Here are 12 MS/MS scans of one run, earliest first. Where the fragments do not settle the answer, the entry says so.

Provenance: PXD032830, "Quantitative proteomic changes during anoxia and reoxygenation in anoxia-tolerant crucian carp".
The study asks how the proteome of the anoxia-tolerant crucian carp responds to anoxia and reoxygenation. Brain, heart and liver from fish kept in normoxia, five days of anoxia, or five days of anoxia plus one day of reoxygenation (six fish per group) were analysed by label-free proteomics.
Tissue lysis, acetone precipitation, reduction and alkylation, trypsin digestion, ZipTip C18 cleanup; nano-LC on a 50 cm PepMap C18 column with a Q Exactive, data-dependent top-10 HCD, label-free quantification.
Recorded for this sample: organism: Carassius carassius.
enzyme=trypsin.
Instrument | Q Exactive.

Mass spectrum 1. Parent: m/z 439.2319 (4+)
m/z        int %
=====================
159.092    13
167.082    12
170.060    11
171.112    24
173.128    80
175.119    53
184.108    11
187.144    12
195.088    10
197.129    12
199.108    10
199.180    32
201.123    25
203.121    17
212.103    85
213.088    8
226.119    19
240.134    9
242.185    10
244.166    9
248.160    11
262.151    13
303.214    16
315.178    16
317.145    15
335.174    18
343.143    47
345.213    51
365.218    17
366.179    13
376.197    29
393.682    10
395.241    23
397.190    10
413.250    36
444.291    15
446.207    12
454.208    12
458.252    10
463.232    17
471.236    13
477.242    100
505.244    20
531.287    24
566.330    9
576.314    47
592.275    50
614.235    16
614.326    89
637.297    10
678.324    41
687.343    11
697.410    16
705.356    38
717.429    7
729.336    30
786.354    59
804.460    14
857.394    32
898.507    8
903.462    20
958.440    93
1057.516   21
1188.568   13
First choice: LLKPNMVTAGHSC[Carbamidomethyl]PTK
Conf.: 0.99
Close rivals: -
Precursor mass error: -1.7 ppm | Bonds covered: 9 of 15 | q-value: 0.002 | Residues the ladder does not order: L1-M6, T15-K16
Ions assigned: 958.440 is y9, 786.354 is y7, 345.213 is y3, 592.275 is y5, 343.143 is int PNM, 705.356 is b13(2+), 199.180 is a2, 857.394 is y8, 729.336 is y6, 1057.516 is y10, 505.244 is y4, 697.410 is b6, 471.236 is int KPNM, 446.207 is int NMVT, 248.160 is y2, 393.682 is y7(2+)

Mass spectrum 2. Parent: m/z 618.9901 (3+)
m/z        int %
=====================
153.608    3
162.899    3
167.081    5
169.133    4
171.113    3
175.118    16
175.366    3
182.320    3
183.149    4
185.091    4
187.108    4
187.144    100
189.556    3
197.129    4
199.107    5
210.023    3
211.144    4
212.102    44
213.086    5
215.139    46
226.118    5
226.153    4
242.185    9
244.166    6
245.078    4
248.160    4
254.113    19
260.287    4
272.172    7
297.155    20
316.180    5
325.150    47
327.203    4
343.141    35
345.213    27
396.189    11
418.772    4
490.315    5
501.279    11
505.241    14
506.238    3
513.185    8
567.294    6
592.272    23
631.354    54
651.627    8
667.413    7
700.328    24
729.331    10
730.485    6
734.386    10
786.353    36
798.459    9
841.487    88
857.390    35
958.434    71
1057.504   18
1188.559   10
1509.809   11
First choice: TLLKPNMVTAGHSC[Carbamidomethyl]PTK
Conf.: 0.99
Close rivals: -
Precursor mass error: -0.4 ppm | Bonds covered: 12 of 16 | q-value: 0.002 | Residues the ladder does not order: T1-L2, L3-K4, P5-N6, T16-K17
Ions assigned: 187.144 is a2, 958.434 is y9, 215.139 is b2, 212.102 is int PN, 786.353 is y7, 857.390 is y8, 343.141 is int PNM, 345.213 is y3, 700.328 is y13(2+), 592.272 is y5, 1057.504 is y10, 505.241 is y4, 1188.559 is y11, 729.331 is y6, 798.459 is b7, 242.185 is int LK, 667.413 is b6, 199.107 is int PT, 248.160 is y2, 226.153 is int KP, 327.203 is y3-H2O, 197.129 is b2-H2O, 171.113 is int PT-CO

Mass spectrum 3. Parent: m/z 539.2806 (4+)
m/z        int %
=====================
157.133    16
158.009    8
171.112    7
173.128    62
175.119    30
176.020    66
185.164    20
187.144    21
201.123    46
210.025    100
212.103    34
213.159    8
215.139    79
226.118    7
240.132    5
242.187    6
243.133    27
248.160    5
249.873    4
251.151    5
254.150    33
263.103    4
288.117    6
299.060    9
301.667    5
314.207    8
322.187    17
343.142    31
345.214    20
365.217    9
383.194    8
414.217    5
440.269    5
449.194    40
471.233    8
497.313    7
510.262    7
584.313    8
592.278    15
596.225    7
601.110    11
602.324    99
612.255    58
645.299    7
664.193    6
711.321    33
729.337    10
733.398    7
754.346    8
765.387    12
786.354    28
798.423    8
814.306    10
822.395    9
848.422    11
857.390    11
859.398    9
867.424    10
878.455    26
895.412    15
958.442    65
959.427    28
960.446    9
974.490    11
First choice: LEGTLLKPNMVTAGHSC[Carbamidomethyl]PTK
Conf.: 0.90
Close rivals: -
Precursor mass error: -1.9 ppm | Bonds covered: 8 of 19 | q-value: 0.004 | Residues the ladder does not order: L1-E2, G3-V11, S16-C17, T19-K20
Ions assigned: 215.139 is a2, 958.442 is y9, 711.321 is y6-H2O, 343.142 is int PNM, 786.354 is y7, 243.133 is b2, 345.214 is y3, 592.278 is y5, 857.390 is y8, 729.337 is y6, 383.194 is b4-H2O, 288.117 is int EGT, 248.160 is y2

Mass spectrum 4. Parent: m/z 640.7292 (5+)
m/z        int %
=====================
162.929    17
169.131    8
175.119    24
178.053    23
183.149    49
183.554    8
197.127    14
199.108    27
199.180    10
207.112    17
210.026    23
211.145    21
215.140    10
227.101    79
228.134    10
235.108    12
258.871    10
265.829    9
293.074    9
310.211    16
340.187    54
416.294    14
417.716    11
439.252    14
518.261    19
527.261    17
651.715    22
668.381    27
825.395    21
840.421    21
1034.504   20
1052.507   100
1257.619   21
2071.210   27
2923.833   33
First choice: YASIC[Carbamidomethyl]QQHGIVPIVEPEILPDGDHN[Deamidated]LKR
Conf.: 0.90
Close rivals: -
Precursor mass error: -1.1 ppm | Bonds covered: 7 of 27 | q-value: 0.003 | Residues the ladder does not order: Y1-A2, S3-V11, P12-L19, P20-D21, G22-D23, H24-N25, L26-K27
Ions assigned: 1052.507 is y9, 340.187 is int PEI, 668.381 is y5, 175.119 is y1, 840.421 is y7, 1257.619 is b11, 1034.504 is y9-H2O, 207.112 is a2, 310.211 is int IVP, 416.294 is y3, 439.252 is int PIVE, 235.108 is b2

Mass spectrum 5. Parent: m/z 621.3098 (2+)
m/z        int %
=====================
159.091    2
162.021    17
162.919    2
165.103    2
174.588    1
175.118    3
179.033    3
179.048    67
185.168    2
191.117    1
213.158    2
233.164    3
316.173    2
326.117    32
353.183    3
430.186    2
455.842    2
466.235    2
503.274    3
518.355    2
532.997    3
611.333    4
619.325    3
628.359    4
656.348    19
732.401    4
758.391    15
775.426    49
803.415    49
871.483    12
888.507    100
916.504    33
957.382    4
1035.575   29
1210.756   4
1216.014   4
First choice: RPPSAFFIFC[Carbamidomethyl]
Conf.: 0.40
Close rivals: RPPSAFFLFC[Carbamidomethyl] (prob. 0.40)
Ions assigned (top candidate): 888.507 is a8, 179.048 is y1, 775.426 is a7, 803.415 is b7, 916.504 is b8, 326.117 is y2, 656.348 is b6, 628.359 is a6, 353.183 is int PPSA

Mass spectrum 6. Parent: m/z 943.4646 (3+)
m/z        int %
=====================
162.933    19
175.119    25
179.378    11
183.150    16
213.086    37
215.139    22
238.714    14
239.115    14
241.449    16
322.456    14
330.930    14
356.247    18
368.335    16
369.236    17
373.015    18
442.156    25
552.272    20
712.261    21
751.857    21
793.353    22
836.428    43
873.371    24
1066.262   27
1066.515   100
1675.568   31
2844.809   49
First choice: PNDDITHPIPDLTGYITEGQVYVDR
Conf.: 0.90
Close rivals: -
Precursor mass error: +1.9 ppm | Bonds covered: 6 of 24 | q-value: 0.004 | Residues the ladder does not order: P1-D4, I5-H7, P8-I16, T17-E18, G19-V21, Y22-D24
Ions assigned: 1066.515 is y9, 836.428 is y7, 175.119 is y1, 442.156 is b4, 873.371 is b8-NH3, 793.353 is b7, 552.272 is y4

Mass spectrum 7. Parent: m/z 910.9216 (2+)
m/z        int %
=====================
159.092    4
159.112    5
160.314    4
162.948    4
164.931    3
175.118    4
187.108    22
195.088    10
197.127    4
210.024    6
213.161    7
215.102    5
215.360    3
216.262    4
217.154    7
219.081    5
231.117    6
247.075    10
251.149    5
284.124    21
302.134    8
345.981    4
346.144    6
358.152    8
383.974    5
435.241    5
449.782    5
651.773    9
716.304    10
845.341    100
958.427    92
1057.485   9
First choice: GHYTEGAELVDSVMDVV
Conf.: 0.90
Close rivals: -
Precursor mass error: -0.6 ppm | Bonds covered: 7 of 16 | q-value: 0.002 | Residues the ladder does not order: G1-H2, T4-A7, D11-D15
Ions assigned: 845.341 is b8, 958.427 is b9, 187.108 is int SV, 284.124 is int VDS-H2O, 247.075 is int MD, 195.088 is b2, 716.304 is b7, 1057.485 is b10, 302.134 is int VDS, 358.152 is b3, 213.161 is int LV, 217.154 is y2, 346.144 is int VMD, 231.117 is int VM, 159.112 is int SV-CO, 215.102 is int VD, 219.081 is int MD-CO

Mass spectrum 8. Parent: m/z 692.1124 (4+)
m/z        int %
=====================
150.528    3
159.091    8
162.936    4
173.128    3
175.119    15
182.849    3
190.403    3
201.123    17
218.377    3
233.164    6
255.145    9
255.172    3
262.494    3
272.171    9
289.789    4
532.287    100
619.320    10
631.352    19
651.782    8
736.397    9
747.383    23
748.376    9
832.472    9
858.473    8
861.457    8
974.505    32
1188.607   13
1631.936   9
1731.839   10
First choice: SLRFDGALNVDLTEFQTNLVPYPR
Conf.: 0.90
Close rivals: -
Precursor mass error: +0.7 ppm | Bonds covered: 9 of 23 | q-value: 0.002 | Residues the ladder does not order: S1-L2, R3-D5, G6-A7, L8-N9, V10-D11, L12-L19, P21-Y22
Ions assigned: 532.287 is y4, 974.505 is b9, 747.383 is b7, 631.352 is y5, 201.123 is b2, 175.119 is y1, 1188.607 is b11, 619.320 is b5, 255.145 is y2-NH3, 272.171 is y2, 173.128 is a2

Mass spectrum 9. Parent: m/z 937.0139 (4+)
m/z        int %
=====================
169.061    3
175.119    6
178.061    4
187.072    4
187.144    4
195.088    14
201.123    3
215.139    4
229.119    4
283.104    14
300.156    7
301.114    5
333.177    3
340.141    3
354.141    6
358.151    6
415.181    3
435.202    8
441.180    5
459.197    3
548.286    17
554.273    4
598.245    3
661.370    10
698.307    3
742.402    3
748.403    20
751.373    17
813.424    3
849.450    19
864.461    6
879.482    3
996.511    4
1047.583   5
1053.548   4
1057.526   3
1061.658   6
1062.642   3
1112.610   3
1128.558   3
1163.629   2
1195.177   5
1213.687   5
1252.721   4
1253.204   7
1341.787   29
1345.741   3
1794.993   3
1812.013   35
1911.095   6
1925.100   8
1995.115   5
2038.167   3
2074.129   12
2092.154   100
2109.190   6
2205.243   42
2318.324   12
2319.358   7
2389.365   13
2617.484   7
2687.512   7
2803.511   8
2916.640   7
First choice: EGNASGVTLLDALDAILPPSRPTDKPLRLPLQDVY
Conf.: 0.90
Close rivals: -
Precursor mass error: +4.5 ppm | Bonds covered: 14 of 34 | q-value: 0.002 | Residues the ladder does not order: E1-G2, A4-L9, P19-D24, P26-Y35
Ions assigned: 2092.154 is y18, 2205.243 is y19, 1341.787 is y11, 283.104 is b3-H2O, 2389.365 is y21, 2318.324 is y20, 2074.129 is y18-H2O, 2803.511 is y25, 2617.484 is y23, 2916.640 is y26, 300.156 is int LDA, 354.141 is b4-H2O, 1995.115 is y17, 1195.177 is y21(2+), 441.180 is b5-H2O, 301.114 is b3, 1213.687 is y10, 187.144 is int TL-CO, 1252.721 is y22(2+), 229.119 is int LD, 187.072 is b2, 215.139 is int TL, 201.123 is int VT, 415.181 is int DALD, 1128.558 is b12, 1057.526 is b11, 169.061 is b2-H2O, 698.307 is b8-H2O, 598.245 is b7-NH3

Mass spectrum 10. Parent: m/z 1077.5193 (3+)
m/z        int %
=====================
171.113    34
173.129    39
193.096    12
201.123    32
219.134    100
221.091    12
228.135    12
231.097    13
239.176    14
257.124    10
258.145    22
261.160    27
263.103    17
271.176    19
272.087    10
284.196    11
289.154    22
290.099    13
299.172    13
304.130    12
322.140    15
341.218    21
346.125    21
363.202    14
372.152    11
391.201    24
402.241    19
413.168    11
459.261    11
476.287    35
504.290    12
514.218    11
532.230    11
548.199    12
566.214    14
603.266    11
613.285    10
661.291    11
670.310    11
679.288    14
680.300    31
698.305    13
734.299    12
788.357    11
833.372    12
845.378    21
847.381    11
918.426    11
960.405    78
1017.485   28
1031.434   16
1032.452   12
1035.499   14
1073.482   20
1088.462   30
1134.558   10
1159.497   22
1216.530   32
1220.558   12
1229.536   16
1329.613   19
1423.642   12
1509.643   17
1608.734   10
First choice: GILGYTEDSVVSSDFIGDTHSSIFDAGAGISL
Conf.: 0.90
Close rivals: -
Precursor mass error: +1.8 ppm | Bonds covered: 7 of 31 | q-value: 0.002 | Residues the ladder does not order: G1-I2, Y5-V10, S12-D14, F15-I30, S31-L32
Ions assigned: 219.134 is y2, 171.113 is b2, 201.123 is y2-H2O, 1017.485 is b10-H2O, 258.145 is int GIS, 346.125 is int TED, 341.218 is b4, 322.140 is int GYT, 1035.499 is b10, 290.099 is int SSD, 299.172 is int GAGI, 304.130 is int GYT-H2O, 1423.642 is b14, 918.426 is b9-H2O, 284.196 is b3, 1134.558 is b11, 257.124 is int AGAG, 272.087 is int SSD-H2O

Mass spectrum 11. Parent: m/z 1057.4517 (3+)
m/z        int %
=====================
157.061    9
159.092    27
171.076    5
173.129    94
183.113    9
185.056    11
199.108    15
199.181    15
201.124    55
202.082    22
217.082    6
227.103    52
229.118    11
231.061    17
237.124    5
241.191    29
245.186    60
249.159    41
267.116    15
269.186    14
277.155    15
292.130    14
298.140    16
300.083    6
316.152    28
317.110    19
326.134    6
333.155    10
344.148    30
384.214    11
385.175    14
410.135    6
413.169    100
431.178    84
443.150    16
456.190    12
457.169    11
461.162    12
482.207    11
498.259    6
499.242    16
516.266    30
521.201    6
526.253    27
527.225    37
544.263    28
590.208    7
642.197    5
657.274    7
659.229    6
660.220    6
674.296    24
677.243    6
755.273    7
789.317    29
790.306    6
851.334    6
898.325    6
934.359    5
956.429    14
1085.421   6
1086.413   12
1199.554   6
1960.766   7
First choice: SIDDLPEWNFDGSSTYQSEGSNSDMYLI
Conf.: 0.60
Close rivals: -
Ions assigned: 413.169 is b4-H2O, 173.129 is a2, 431.178 is b4, 245.186 is y2, 201.124 is b2, 227.103 is int PE, 249.159 is int YL-CO, 527.225 is int PEWN, 516.266 is a5, 344.148 is int IDD, 789.317 is int PEWNFD, 544.263 is b5, 316.152 is b3, 526.253 is b5-H2O, 159.092 is imm. W, 674.296 is int PEWNF, 202.082 is int SN, 317.110 is int NSD, 231.061 is int DD, 298.140 is b3-H2O, 199.108 is int PE-CO, 277.155 is int YL, 956.429 is b8, 292.130 is int YQ, 229.118 is int ID, 183.113 is b2-H2O, 217.082 is int SE, 410.135 is int DMY

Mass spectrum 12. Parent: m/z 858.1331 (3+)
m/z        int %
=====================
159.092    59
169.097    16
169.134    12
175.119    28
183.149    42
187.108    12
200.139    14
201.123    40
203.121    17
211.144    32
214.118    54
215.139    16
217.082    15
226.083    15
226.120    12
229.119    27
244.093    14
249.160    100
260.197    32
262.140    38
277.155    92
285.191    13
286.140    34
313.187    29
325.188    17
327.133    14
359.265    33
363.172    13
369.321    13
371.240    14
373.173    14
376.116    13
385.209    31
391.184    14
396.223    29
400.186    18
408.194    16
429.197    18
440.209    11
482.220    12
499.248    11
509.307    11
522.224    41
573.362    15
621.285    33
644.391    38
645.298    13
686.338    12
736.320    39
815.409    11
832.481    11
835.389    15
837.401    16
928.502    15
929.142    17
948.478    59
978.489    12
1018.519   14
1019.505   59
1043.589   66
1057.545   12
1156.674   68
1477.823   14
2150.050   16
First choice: AAAVSILLKDLTDELALVDVMEDK
Conf.: 0.90
Close rivals: -
Precursor mass error: +2.2 ppm | Bonds covered: 10 of 23 | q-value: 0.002 | Residues the ladder does not order: S5-L15, D23-K24
Ions assigned: 948.478 is y8, 1019.505 is y9, 214.118 is b3, 522.224 is y4, 736.320 is y6, 262.140 is y2, 621.285 is y5, 313.187 is b4, 429.197 is int DELA, 835.389 is y7, 391.184 is y3, 373.173 is y3-H2O, 285.191 is a4, 376.116 is int MED